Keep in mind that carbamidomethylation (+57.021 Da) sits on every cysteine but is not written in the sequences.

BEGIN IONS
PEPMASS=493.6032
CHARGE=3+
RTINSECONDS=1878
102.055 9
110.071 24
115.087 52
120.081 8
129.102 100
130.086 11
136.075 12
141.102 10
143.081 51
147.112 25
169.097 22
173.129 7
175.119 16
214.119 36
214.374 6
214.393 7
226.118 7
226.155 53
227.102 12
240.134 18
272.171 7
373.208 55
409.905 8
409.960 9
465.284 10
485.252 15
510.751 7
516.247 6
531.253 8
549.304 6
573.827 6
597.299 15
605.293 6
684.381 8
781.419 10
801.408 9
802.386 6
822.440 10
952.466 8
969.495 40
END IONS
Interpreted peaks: y1 +K 147.112; y3 +PE 373.208; y8 801.408; y10 +PA 969.495; y10++ 485.252; y11++ +K 549.304; b2 +AA 143.081; b3 +A 214.119; y1-H2O 129.102; y1-NH3 130.086; y10-NH3 952.466; a2 115.087; int AP-CO 141.102; int AP 169.097; int PK 226.155; int PE 227.102; int AAP 240.134; int PKPAA 465.284; imm E 102.055
Suggested sequence: AAAAPKPAASNGVPEK (0.90)
Calculated monoisotopic mass: 1477.7889 Da
Error: -0.8 ppm
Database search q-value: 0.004
Source protein: Microtubule-associated protein futsch (DPMN_103399, A0A9D4H9P8)
Protein positions: 1421-1436
Precursor neutral mass: 1477.788 Da
Order not fixed by the main ion series: A4-P5, P7-A8, A9-V13, P14-E15

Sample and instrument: This sample is of Dreissena rostriformis bugensis origin. The sample: material: digestive gland. Protease for the digest: trypsin. The mass spectrometer used for acquisition was Q Exactive HF-X.